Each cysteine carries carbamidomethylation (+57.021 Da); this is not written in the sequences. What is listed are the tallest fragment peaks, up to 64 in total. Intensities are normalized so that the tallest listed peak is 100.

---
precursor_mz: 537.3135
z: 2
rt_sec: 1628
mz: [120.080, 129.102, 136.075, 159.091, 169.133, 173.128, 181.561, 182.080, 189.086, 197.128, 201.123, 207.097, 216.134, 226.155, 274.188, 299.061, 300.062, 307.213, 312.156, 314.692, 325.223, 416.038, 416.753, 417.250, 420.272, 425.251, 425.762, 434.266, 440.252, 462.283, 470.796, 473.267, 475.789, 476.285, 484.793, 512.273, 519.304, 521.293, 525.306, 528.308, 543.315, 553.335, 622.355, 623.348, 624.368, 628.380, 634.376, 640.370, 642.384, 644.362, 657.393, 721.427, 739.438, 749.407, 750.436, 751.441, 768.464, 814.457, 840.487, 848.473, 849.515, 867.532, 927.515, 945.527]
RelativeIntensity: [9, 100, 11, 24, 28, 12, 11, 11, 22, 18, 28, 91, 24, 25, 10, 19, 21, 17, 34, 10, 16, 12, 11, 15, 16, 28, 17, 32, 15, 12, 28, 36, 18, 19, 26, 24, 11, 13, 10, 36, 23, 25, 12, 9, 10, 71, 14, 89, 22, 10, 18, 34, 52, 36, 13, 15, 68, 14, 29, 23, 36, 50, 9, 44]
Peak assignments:
mz,ion
207.10,y2
640.37,b6
768.46,b7
867.53,b8
945.53,y9
749.41,y7
528.31,prec-H2O^2
473.27,y9^2
849.52,b8-H2O
312.16,int. PVD
434.27,y4
169.13,int. PV-CO
201.12,int. LS
484.79,b9^2
553.34,b5
226.16,b2
512.27,int. PVDLS
216.13,int. SK
848.47,y8
189.09,y2-H2O
476.29,b9-NH3^2
475.79,b9-H2O^2
197.13,int. PV
307.21,b3-H2O
325.22,b3
440.25,b4
751.44,b7-NH3
634.38,y6
521.29,y5
622.36,b6-H2O
173.13,int. LS-CO
623.35,b6-NH3
927.52,y9-H2O
Proposed peptides:
1. KPVDLSKVTS - 0.99
Modified residues: none | Error: -0.4 ppm | Explained intensity: 59% | Bonds covered: 9 of 9 | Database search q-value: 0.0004 | Source protein: Microtubule-associated protein tau (MAPT, P10636) | Species: Homo sapiens | Specificity: one end was not made by the enzyme

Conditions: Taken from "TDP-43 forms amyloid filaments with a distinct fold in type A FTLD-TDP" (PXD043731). The sample originates from Homo sapiens. Cleavage enzyme: chymotrypsin. The fragmentation method was HCD, and the measurements were made on Orbitrap Eclipse.